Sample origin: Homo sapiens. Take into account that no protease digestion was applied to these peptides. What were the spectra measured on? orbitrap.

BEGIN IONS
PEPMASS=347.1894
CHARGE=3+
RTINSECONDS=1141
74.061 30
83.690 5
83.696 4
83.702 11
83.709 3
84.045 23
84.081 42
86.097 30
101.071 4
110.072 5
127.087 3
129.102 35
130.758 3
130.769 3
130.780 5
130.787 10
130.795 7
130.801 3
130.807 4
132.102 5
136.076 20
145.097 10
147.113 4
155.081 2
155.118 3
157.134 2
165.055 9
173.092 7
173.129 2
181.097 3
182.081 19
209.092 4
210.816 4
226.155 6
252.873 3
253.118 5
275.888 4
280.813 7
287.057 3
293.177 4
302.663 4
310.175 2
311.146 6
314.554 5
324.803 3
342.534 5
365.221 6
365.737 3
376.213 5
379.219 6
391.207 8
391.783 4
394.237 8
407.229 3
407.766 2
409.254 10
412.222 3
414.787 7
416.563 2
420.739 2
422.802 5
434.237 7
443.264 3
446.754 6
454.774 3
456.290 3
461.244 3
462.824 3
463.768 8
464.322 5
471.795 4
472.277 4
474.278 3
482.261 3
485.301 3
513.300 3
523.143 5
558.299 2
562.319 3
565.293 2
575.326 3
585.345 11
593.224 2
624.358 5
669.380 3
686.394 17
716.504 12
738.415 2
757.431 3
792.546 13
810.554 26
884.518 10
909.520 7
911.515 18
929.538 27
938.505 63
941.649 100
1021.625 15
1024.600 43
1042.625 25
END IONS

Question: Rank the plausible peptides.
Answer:
#1 TARTQKTAY (prob. 99%)

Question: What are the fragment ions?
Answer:
ion	m/z
y8	938.51
immonium K-NH3	84.08
a1	74.06
immonium Q-NH3	84.05
immonium Y	136.08
y1	182.08
b6	686.39
a2	145.10
y7(2+)	434.24
b2	173.09
y2	253.12
immonium Q	101.07
y8-NH3(2+)	461.24
y4	482.26
b5	558.30
b2-H2O	155.08
b8-H2O(2+)	420.74